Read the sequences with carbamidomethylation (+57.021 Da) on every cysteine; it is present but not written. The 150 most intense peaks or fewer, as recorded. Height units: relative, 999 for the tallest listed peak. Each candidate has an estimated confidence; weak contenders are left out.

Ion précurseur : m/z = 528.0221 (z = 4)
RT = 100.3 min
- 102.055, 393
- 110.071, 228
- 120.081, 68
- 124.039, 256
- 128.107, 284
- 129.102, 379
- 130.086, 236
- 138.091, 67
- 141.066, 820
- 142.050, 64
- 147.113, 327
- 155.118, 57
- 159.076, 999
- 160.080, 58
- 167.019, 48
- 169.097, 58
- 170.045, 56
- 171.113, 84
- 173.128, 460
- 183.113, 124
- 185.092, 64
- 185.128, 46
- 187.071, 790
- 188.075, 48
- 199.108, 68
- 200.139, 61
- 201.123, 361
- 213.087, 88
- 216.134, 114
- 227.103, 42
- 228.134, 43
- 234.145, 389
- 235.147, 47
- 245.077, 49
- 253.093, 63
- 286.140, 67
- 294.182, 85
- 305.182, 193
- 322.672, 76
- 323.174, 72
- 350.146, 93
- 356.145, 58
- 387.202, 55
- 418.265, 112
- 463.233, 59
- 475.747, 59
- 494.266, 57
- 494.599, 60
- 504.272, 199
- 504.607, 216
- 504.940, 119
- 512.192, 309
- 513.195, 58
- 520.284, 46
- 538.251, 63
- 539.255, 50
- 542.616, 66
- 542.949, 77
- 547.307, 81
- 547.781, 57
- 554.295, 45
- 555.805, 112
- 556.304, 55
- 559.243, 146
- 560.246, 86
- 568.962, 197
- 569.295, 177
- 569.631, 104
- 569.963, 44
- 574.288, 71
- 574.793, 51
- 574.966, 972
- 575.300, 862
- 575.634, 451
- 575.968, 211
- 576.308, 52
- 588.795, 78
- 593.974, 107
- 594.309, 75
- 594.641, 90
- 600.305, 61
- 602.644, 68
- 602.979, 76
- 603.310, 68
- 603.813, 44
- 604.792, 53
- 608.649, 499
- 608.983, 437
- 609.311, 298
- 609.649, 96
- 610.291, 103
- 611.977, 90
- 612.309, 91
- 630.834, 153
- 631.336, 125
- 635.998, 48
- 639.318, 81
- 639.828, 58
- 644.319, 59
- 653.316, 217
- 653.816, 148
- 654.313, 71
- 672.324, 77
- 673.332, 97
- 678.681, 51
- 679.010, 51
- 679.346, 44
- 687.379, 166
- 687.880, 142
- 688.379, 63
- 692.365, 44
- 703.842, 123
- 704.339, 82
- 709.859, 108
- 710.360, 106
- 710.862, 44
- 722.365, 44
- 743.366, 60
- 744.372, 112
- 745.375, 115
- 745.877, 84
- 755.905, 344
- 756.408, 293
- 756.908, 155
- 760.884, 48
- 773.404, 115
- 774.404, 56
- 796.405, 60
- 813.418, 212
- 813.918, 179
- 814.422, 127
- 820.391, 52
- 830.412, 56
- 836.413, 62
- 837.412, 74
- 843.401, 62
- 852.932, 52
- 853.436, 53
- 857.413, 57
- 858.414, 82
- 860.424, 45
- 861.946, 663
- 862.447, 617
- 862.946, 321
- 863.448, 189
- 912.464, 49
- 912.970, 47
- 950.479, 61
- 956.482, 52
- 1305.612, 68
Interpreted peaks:
147.113,y1 +K
234.145,y2 +S
305.182,y3 +A
418.265,y4 +L
547.307,y5 +E
773.404,y7 +PE
387.202,y7++
574.288,y10++ +RMS
630.834,y11++ +I
687.379,y12++ +L
755.905,y13++ +H
504.272,y13+++
813.418,y14++ +D
542.616,y14+++
861.946,y15++ +P
574.966,y15+++
912.464,y16++ +T
608.649,y16+++
187.071,b2 +GE
286.140,b3 +V
129.102,y1-H2O
130.086,y1-NH3
216.134,y2-H2O
201.123,y4-NH3++
843.401,y8-NH3
852.932,y15-H2O++
159.076,a2
171.113,TP-CO internal
185.092,SP internal
185.128,LA internal
199.108,TP internal
213.087,PD internal
227.103,PE internal
253.093,DH internal
350.146,PDH internal
356.145,PEE internal
463.233,PDHL internal
102.055,imm(E)
110.071,imm(H)
160.080,a2 M+1
188.075,b2 M+1
235.147,y2 M+1
504.607,y13+++ M+1
504.940,y13+++ M+2
542.949,y14+++ M+1
574.793,y10++ M+1
575.300,y15+++ M+1
575.634,y15+++ M+2
575.968,y15+++ M+3
608.983,y16+++ M+1
609.311,y16+++ M+2
609.649,y16+++ M+3
631.336,y11++ M+1
687.880,y12++ M+1
688.379,y12++ M+2
756.408,y13++ M+1
756.908,y13++ M+2
774.404,y7 M+1
813.918,y14++ M+1
814.422,y14++ M+2
853.436,y15-H2O++ M+1
862.447,y15++ M+1
862.946,y15++ M+2
863.448,y15++ M+3
912.970,y16++ M+1
Match: GEVTPDHLIRMSPEELASK (99%)
Modified residues: none | Elemental formula: C90H149N25O31S | Precursor error: +1.0 ppm | Backbone bonds with an ion: 14 of 18 | Taxon: Homo sapiens

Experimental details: The material is from Homo sapiens. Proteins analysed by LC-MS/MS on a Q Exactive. Proteins were cut into peptides with trypsin. The peptide ions were fragmented by HCD.